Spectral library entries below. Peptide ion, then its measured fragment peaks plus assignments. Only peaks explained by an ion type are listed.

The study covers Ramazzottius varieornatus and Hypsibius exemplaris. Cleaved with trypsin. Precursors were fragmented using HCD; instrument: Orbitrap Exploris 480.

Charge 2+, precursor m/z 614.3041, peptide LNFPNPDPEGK
129.102 / 3 "y(1)-18"
184.108 / 3 "internal PN-28"
200.139 / 10 "a(2)"
204.135 / 13 "y(2)"
211.108 / 18 "b(2)-17"
212.103 / 23 "internal PN"
228.134 / 100 "b(2)"
234.124 / 7 "internal NF-28"
262.118 / 3 "internal NF"
359.174 / 4 "internal NFP"
375.203 / 12 "b(3)"
412.223 / 4 "y(4)-18"
424.181 / 13 "internal PNPD"
427.207 / 20 "y(8)^2+"
430.231 / 54 "y(4)"
439.185 / 4 "internal PDPE"
500.741 / 12 "y(9)^2+"
545.257 / 3 "y(5)"
586.303 / 3 "b(5)"
624.300 / 4 "y(6)-18"
642.309 / 48 "y(6)"
650.279 / 4 "internal PNPDPE"
756.355 / 17 "y(7)"
835.398 / 4 "y(8)-18"
836.384 / 3 "y(8)-17"
853.405 / 93 "y(8)"
1000.475 / 18 "y(9)"
Confidence: 0.99

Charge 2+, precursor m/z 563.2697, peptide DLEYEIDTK
129.102 / 4 "y(1)-18"
130.086 / 2 "y(1)-17"
136.076 / 4 "immonium Y"
147.113 / 5 "y(1)"
201.123 / 100 "a(2)"
215.139 / 2 "internal LE-28"
217.082 / 1 "internal DT"
229.118 / 27 "b(2)"
230.150 / 2 "y(2)-18"
243.134 / 2 "internal LE"
248.160 / 21 "y(2)"
265.118 / 5 "internal EY-28"
275.103 / 4 "internal EY-18"
293.113 / 7 "internal EY"
330.166 / 1 "a(3)"
340.152 / 2 "b(3)-18"
345.176 / 2 "y(3)-18"
358.161 / 7 "b(3)"
363.187 / 15 "y(3)"
404.146 / 4 "internal EYE-18"
406.198 / 1 "internal LEY"
422.154 / 4 "internal EYE"
476.272 / 11 "y(4)"
521.225 / 3 "b(4)"
587.303 / 3 "y(5)-18"
605.315 / 11 "y(5)"
650.267 / 2 "b(5)"
750.370 / 1 "y(6)-18"
768.379 / 25 "y(6)"
879.411 / 8 "y(7)-18"
897.420 / 28 "y(7)"
Confidence: 0.99

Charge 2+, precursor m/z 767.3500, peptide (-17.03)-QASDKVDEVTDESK
234.144 / 71 "y(2)"
363.188 / 25 "y(3)"
478.211 / 21 "y(4)"
575.281 / 30 "y(10)^2+"
612.296 / 53 "b(6)"
678.340 / 29 "y(6)"
727.316 / 19 "b(7)"
758.345 / 53 "precursor-18^2+"
807.365 / 35 "y(7)"
856.374 / 20 "b(8)"
922.395 / 100 "y(8)"
1021.475 / 81 "y(9)"
1171.511 / 32 "b(11)"
Confidence: 0.99

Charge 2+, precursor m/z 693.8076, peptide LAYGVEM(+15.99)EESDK
147.113 / 11 "y(1)"
157.097 / 3 "internal GV"
157.133 / 51 "a(2)"
185.128 / 42 "b(2)"
193.097 / 6 "internal YG-28"
207.113 / 16 "internal AY-28"
221.093 / 26 "internal YG"
235.108 / 7 "internal AY"
262.141 / 5 "y(2)"
277.085 / 4 "internal EM(+15.99)"
292.130 / 7 "internal AYG"
320.161 / 8 "internal YGV"
348.194 / 4 "b(3)"
349.172 / 14 "y(3)"
391.198 / 6 "internal AYGV"
405.215 / 9 "b(4)"
460.205 / 5 "y(4)-18"
478.215 / 8 "y(4)"
491.707 / 5 "y(8)^2+"
520.215 / 4 "y(9)^2+"
601.747 / 40 "y(10)^2+"
607.254 / 13 "y(5)"
685.295 / 6 "precursor-17^2+"
754.297 / 29 "y(6)"
819.336 / 31 "y(7)-64"
865.330 / 12 "y(7)-18"
883.337 / 67 "y(7)"
918.402 / 13 "y(8)-64"
975.425 / 50 "y(9)-64"
982.405 / 29 "y(8)"
1039.425 / 100 "y(9)"
1138.491 / 31 "y(10)-64"
1202.482 / 48 "y(10)"
1209.531 / 9 "y(11)-64"
1273.527 / 16 "y(11)"
Confidence: 0.99

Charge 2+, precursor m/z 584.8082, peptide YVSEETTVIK
129.102 / 2 "y(1)-18"
130.086 / 2 "y(1)-17"
136.076 / 89 "immonium Y"
147.113 / 6 "y(1)"
189.087 / 2 "internal SE-28"
217.083 / 3 "internal SE"
235.144 / 100 "a(2)"
260.198 / 5 "y(2)"
263.139 / 19 "b(2)"
346.125 / 3 "internal SEE"
350.170 / 2 "b(3)"
359.266 / 5 "y(3)"
447.174 / 2 "internal SEET"
460.314 / 3 "y(4)"
561.359 / 5 "y(5)"
690.404 / 10 "y(6)"
801.432 / 1 "y(7)-18"
819.449 / 8 "y(7)"
888.469 / 4 "y(8)-18"
906.479 / 90 "y(8)"
1005.546 / 10 "y(9)"
Confidence: 0.99